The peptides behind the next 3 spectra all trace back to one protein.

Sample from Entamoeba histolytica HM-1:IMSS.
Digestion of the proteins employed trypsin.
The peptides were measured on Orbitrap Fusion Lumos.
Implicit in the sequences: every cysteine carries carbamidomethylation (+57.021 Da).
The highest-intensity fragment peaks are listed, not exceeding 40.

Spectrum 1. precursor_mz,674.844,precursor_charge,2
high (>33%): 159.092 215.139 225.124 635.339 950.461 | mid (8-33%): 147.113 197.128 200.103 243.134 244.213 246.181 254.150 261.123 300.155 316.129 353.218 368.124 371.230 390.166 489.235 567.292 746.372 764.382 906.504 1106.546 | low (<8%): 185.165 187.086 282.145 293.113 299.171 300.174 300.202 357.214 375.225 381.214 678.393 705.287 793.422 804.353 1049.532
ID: ELGVWEPYEVK, probability 0.99
Fragment ions: y1 = 147.113 | W immonium = 159.092 | a2 = 215.139 | b2-H2O = 225.124 | b2 = 243.134 | y2 = 246.181 | internal PY = 261.123 | b3-H2O = 282.145 | internal YE = 293.113 | b3 = 300.155 | internal WE = 316.129 | y3-H2O = 357.214 | y3 = 375.225 | b4-H2O = 381.214 | internal EPY = 390.166 | internal PYEV = 489.235 | b5-H2O = 567.292 | y5 = 635.339 | y6-H2O = 746.372 | y6 = 764.382 | y7 = 950.461 | y8 = 1049.532 | y9 = 1106.546

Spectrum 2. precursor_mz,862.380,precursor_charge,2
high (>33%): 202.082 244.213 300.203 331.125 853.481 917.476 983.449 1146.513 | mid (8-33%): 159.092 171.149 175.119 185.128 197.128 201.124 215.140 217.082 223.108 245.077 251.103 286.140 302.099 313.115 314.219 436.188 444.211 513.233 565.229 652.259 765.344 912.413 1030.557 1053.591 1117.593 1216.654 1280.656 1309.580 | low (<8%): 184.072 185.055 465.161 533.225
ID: IGDEYYAFISECEK, probability 0.99
Fragment ions: b3 = 286.140 | internal GDE = 302.099 | y3 = 436.188 | internal GDEY = 465.161 | y4 = 565.229 | y5 = 652.259 | y6 = 765.344 | y7 = 912.413 | y8 = 983.449 | y9 = 1146.513 | y10 = 1309.580

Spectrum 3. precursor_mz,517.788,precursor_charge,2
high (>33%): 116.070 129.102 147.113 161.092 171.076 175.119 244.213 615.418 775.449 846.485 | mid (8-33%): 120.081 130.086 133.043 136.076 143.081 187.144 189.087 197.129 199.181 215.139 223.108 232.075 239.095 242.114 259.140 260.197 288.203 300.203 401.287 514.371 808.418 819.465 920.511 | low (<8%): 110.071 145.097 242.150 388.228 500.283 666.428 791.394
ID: STACTILLR, probability 0.99
Fragment ions: C(cam) immonium = 133.043 | a2 = 161.092 | b2-H2O = 171.076 | y1 = 175.119 | internal TI-CO = 187.144 | b2 = 189.087 | internal TI-H2O = 197.129 | internal TI = 215.139 | internal AC = 232.075 | b3-H2O = 242.114 | y2 = 288.203 | y6++ = 388.228 | y3 = 401.287 | y4 = 514.371 | y5 = 615.418 | y6 = 775.449 | y7 = 846.485

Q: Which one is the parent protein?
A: T-complex protein 1 subunit gamma (EHI_158250, C4M2E4).

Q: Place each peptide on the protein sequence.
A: IGDEYYAFISECEK (356-369), STACTILLR (370-378), ELGVWEPYEVK (494-504).

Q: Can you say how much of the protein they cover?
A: The peptides cover 34 of the 551 residues, i.e. 6%.